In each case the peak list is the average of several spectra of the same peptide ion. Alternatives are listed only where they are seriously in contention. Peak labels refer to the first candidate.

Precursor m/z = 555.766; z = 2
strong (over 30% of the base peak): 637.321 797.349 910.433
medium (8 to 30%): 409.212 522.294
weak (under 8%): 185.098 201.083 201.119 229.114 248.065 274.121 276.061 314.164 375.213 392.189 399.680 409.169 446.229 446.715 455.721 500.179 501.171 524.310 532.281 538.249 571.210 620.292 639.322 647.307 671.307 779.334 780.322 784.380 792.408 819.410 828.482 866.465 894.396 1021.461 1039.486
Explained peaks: 201.083 b2 | 201.119 int DL-CO | 229.114 int DL | 248.065 int C[+57.0215]D-CO | 274.121 int LC[+57.0215] | 276.061 int C[+57.0215]D | 314.164 b3 | 392.189 y3-NH3 | 409.212 y3 | 446.715 y7-H2O++ | 455.721 y7++ | 522.294 y4 | 571.210 b5-H2O | 620.292 y5-NH3 | 637.321 y5 | 779.334 y6-H2O | 780.322 y6-NH3 | 797.349 y6 | 910.433 y7 | 1021.461 y8-H2O | 1039.486 y8
Putative peptide: AELC[+57.0215]DLYAR
Conf.: secure, 99%
Mods: carbamidomethylation on C4 | Molecular formula: C47H75N13O16S | Bonds covered: 6 of 8 | Order taken from the database: Y7-R9

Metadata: The sample under study is from Zea mays. Method used for fragmentation: CID.